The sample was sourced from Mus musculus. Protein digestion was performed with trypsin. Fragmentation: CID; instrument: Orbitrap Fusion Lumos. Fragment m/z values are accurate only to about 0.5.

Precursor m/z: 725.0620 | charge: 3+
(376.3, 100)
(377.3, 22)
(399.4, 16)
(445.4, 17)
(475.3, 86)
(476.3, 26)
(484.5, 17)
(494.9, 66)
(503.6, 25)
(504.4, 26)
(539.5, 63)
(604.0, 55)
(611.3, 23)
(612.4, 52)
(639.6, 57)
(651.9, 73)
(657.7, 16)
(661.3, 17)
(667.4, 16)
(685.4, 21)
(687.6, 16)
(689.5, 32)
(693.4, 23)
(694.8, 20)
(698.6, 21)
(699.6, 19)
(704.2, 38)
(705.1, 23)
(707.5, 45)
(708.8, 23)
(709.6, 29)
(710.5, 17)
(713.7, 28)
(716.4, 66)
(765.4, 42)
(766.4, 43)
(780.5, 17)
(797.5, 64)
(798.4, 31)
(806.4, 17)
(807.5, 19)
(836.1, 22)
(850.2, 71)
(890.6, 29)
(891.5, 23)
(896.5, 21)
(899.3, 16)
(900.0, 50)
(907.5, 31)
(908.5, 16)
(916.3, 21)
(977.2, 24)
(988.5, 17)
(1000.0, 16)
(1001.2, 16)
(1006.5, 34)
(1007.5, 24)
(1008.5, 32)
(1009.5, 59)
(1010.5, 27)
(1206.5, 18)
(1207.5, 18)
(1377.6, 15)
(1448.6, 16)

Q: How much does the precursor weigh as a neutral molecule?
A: The value is 2172.164 Da, the product of (m/z − 1.00728) and 3.

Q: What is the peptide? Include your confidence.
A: (tmt)-IC(cam)SSETVAEAVANHVK(tmt) (prob. 99%)

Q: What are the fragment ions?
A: 376.3 [y1], 377.3 [y1 isotope], 399.4 [y5++], 475.3 [y2], 476.3 [y2 isotope], 484.5 [y7++], 539.5 [b8++], 604.0 [b9++], 612.4 [y3], 639.6 [b10++], 780.5 [y5-NH3], 797.5 [y5], 798.4 [y5 isotope], 806.4 [b5], 836.1 [y14++], 850.2 [b14++], 890.6 [b15-H2O++], 896.5 [y6], 899.3 [b15++], 907.5 [b6], 908.5 [b6 isotope], 916.3 [y15++], 988.5 [b7-H2O], 1006.5 [b7], 1007.5 [b7 isotope], 1206.5 [b9]

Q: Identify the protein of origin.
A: Interphotoreceptor matrix proteoglycan 2 (Impg2, Q80XH2), residues 84 to 99.

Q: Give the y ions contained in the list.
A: y1, y2, y3, y5, y6, y7, y14 and y15.

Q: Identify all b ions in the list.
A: b5, b6, b7, b8, b9, b10, b14 and b15.

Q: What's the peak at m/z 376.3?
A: m/z 376.3 represents y1, namely the last residue (K), charge 1+.